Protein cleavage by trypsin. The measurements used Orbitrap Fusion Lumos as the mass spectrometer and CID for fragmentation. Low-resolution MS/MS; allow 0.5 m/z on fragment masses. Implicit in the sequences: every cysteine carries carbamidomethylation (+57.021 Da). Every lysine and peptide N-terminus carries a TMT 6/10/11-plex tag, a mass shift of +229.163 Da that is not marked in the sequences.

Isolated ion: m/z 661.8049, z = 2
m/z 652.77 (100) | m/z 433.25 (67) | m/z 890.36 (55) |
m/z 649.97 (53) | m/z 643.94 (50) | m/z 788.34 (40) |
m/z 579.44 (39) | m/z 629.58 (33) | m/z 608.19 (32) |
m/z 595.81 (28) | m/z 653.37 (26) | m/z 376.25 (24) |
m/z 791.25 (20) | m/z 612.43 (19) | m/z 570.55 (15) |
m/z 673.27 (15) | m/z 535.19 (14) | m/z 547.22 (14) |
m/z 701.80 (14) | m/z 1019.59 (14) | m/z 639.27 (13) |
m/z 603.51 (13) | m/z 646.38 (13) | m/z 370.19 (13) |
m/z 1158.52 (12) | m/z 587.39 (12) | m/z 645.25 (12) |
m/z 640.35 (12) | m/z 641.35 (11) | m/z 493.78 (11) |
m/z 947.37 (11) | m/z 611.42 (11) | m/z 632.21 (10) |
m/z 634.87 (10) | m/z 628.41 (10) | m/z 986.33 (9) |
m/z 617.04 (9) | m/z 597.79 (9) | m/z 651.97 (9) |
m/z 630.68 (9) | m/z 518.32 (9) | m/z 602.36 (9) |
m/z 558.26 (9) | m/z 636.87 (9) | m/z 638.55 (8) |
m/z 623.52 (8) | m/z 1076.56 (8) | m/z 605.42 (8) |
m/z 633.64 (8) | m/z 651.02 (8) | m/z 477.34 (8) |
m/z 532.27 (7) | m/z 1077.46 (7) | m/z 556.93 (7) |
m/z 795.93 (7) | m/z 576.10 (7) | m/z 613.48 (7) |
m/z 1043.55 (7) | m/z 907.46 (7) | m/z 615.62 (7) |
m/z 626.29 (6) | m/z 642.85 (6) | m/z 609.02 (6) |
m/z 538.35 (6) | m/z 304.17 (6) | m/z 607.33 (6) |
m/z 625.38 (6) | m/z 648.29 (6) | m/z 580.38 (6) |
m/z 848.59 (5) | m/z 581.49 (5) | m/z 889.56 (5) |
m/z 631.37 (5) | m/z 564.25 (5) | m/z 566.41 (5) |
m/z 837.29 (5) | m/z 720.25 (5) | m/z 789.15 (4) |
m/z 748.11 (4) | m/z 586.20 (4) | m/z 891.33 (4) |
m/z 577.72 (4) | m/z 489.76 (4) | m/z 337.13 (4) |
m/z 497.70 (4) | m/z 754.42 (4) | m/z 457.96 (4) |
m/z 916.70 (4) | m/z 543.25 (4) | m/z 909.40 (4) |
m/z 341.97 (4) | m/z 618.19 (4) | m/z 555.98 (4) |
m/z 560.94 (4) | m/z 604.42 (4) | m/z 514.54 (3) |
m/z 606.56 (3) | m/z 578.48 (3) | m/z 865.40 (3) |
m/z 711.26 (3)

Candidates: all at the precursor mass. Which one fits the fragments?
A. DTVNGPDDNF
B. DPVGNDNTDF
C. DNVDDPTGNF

(C)

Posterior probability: 0.95
Peak assignments: y3 at 337.13, y5 at 535.19, b3 at 558.26, y6-H2O at 632.21, a4 at 645.25, y6 at 649.97, y6 M+1 at 651.02, p-H2O(2+) at 652.77, b4 at 673.27, b5 at 788.34, b5 M+1 at 789.15, b7 at 986.33, b8 at 1043.55